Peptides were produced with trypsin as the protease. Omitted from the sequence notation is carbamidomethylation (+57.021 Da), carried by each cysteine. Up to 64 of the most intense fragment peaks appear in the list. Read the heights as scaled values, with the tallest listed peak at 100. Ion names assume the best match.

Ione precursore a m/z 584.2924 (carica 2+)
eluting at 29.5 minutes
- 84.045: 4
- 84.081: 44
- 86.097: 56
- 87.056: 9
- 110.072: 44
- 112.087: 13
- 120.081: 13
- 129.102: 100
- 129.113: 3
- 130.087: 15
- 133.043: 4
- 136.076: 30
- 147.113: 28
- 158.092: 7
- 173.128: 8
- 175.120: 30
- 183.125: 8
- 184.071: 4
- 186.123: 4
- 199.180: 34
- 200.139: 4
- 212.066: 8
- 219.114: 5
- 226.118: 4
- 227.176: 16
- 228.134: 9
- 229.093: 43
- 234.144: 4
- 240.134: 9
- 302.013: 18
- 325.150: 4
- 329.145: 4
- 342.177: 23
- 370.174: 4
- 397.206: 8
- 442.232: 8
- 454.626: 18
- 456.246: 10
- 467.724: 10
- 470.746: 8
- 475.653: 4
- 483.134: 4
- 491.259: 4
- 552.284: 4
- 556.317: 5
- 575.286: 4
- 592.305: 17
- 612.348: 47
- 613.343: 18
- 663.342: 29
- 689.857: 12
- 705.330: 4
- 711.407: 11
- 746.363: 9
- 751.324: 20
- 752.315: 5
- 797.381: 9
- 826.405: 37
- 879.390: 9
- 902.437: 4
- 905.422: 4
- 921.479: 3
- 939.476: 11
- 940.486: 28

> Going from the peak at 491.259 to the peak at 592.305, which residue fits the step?
The distance between the peaks is 101.046, which fits the residue mass of threonine (T), 101.048.

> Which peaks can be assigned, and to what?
{"y1": 175.120, "y5": 491.259, "y6": 592.305, "y7": 663.342, "y8": 826.405, "b2": 229.093, "b3": 342.177, "y1-NH3": 158.092, "y9-H2O": 921.479, "b2-NH3": 212.066, "b3-NH3": 325.150, "a1": 87.056, "p-H2O^2": 575.286, "immonium L/I": 86.097, "immonium R-NH3": 112.087, "immonium R": 129.113, "immonium Y": 136.076}

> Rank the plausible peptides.
NNLYATGTTGR (prob. 99%)